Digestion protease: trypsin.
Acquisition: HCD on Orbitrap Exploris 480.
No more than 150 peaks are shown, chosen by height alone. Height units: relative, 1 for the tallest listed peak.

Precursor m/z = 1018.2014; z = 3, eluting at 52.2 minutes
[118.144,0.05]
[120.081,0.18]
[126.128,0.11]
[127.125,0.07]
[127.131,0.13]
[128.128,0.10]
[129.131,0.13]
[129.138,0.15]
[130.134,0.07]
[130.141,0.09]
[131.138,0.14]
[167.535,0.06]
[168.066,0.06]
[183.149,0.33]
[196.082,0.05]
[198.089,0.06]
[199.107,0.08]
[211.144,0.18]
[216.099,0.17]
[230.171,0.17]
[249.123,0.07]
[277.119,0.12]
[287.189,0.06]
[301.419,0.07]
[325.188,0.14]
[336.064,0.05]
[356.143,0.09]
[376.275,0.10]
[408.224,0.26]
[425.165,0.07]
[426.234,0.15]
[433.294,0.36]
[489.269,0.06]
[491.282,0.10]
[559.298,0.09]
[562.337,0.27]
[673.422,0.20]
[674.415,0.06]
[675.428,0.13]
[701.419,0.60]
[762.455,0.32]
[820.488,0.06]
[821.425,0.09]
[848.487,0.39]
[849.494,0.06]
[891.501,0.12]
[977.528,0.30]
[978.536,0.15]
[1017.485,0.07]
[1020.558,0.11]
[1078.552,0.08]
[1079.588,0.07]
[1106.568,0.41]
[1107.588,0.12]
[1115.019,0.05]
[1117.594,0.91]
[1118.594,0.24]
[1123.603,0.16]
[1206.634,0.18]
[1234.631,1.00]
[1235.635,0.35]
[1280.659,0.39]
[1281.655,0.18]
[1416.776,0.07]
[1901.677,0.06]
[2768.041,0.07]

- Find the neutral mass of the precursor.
  3051.582 Da, from (m/z − 1.00728) × 3.

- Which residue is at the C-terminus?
  K, lysine.

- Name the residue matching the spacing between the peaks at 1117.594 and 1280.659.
  The peaks are 163.065 apart, matching tyrosine (Y) with residue mass 163.063.

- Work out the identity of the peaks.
  376.28 [y1 +K(tmt)] | 433.29 [y2 +G] | 562.34 [y3 +E] | 675.43 [y4 +L] | 762.46 [y5 +S] | 891.50 [y6 +E] | 1117.59 [y8 +PE] | 559.30 [y8++] | 1280.66 [y9 +Y] | 287.19 [b1 +(tmt)-G] | 491.28 [b3 +FG] | 701.42 [b5 +PI] | 848.49 [b6 +F] | 977.53 [b7 +E] | 1106.57 [b8 +E] | 1234.63 [b9 +Q] | 673.42 [a5] | 820.49 [a6] | 1206.63 [a9] | 183.15 [int(PI-CO)] | 198.09 [int(NT-H2O)] | 211.14 [int(PI)] | 216.10 [int(NT)] | 249.12 [int(FE-CO)] | 277.12 [int(FE)] | 325.19 [int(PIN)] | 356.14 [int(PEE)] | 426.23 [int(PINT)] | 120.08 [immonium F] | 230.17 [intact tag] | 126.13 [reporter ion] | 127.13 [reporter ion] | 127.13 [reporter ion] | 128.13 [reporter ion] | 129.13 [reporter ion] | 129.14 [reporter ion] | 130.13 [reporter ion] | 130.14 [reporter ion] | 131.14 [reporter ion] | 849.49 [b6 M+1] | 978.54 [b7 M+1] | 1118.59 [y8 M+1] | 1235.64 [b9 M+1] | 1281.66 [y9 M+1]

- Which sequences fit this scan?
  (tmt)-GFGPIFEEQPINTIYPEESLEGK(tmt) [99%]

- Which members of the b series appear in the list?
  b1, b3, b5, b6, b7, b8 and b9.